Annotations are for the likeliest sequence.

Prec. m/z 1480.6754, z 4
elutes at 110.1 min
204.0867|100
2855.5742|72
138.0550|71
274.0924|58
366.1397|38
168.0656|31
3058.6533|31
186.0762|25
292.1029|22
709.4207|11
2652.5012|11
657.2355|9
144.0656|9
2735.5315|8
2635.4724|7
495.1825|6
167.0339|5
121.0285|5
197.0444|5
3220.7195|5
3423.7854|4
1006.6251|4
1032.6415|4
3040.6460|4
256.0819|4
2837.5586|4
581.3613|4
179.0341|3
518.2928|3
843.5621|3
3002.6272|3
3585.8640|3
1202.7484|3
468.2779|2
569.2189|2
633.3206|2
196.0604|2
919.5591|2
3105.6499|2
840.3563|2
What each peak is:
- oxonium HexNAc fragment, 138.0550
- oxonium HexNAc fragment, 144.0656
- oxonium HexNAc-2H2O, 168.0656
- oxonium HexNAc-H2O, 186.0762
- oxonium HexNAc, 204.0867
- oxonium NeuAc-H2O, 274.0924
- oxonium NeuAc, 292.1029
- oxonium HexHexNAc, 366.1397
- b1, 468.2779
- y4, 518.2928
- b2, 581.3613
- y5, 633.3206
- oxonium HexHexNAcNeuAc, 657.2355
- b3, 709.4207
- b5, 919.5591
- b6, 1032.6415
- b8, 1202.7484
- Y0, 2652.5012
- Y1, 2855.5742
- Y2, 3058.6533
- Y3, 3220.7195
Best match: [+304.2071]-YLQPLLAVQFTNLTLDTEIR with an N-glycan of about 3267 Da, composition not settled [fairly high]

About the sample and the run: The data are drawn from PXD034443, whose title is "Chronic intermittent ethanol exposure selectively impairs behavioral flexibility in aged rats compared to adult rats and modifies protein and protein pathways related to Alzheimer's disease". The sample was obtained from Rattus norvegicus. Sample details: material: hippocampus; time: young adult (8 weeks old at start); tmt mix: ethanol gavage and water gavage rats; fraction: 6. Digestion enzyme: trypsin. The instrument was Q Exactive HF.